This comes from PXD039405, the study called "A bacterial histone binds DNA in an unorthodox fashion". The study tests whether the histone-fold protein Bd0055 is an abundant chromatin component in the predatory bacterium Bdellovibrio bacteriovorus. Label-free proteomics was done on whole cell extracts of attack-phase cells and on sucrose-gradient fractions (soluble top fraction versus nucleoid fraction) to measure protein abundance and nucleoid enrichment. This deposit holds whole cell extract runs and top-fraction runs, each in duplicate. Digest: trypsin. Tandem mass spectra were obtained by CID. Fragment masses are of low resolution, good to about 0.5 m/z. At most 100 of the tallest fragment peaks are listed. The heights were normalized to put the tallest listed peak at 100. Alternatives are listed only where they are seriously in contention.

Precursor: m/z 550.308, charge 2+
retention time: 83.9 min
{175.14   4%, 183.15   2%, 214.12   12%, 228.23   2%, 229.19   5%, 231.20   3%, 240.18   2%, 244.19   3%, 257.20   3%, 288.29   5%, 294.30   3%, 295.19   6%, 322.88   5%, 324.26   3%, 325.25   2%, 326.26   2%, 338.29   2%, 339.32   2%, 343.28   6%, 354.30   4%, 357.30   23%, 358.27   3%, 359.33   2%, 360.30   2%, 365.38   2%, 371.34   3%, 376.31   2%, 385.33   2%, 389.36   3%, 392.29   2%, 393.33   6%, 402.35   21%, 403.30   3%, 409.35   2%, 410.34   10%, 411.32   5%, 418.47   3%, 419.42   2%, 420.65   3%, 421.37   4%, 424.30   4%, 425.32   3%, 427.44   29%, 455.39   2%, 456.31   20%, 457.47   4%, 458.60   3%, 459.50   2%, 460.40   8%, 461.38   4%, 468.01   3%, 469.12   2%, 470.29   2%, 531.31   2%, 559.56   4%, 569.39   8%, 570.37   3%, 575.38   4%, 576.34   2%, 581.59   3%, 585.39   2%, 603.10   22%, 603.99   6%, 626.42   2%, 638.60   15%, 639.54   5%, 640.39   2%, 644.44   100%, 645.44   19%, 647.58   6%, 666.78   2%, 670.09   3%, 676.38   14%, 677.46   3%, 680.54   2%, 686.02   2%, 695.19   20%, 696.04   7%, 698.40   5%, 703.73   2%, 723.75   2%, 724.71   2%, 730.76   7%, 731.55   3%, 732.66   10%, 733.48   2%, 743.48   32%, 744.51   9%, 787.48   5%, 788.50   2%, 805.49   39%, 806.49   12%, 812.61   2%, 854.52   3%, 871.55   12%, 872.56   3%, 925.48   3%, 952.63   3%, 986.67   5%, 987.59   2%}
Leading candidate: IDQVLENIR (0.99)
Modifications: none
Chemical formula: C47H82N14O16
Monoisotopic mass: 1098.6033 Da
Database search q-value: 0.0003
From protein: Trigger factor (tig, Q6MH01)
Location: 137-145
Organism: Bdellovibrio bacteriovorus
Fragment matches: {"644.44": "y5", "743.48": "y6", "427.44": "y7-H2O++", "357.30": "b3", "402.35": "y3", "456.31": "b4", "645.44": "y5 iso1", "871.55": "y7", "744.51": "y6 iso1", "569.39": "b5", "986.67": "y8", "288.29": "y2", "698.40": "b6", "229.19": "b2", "175.14": "y1", "457.47": "b4 iso1", "403.30": "y3 iso1", "358.27": "b3 iso1", "925.48": "b8", "570.37": "b5 iso1", "872.56": "y7 iso1", "854.52": "y7-NH3", "626.42": "y5-H2O", "812.61": "b7", "339.32": "b3-H2O", "987.59": "y8 iso1"}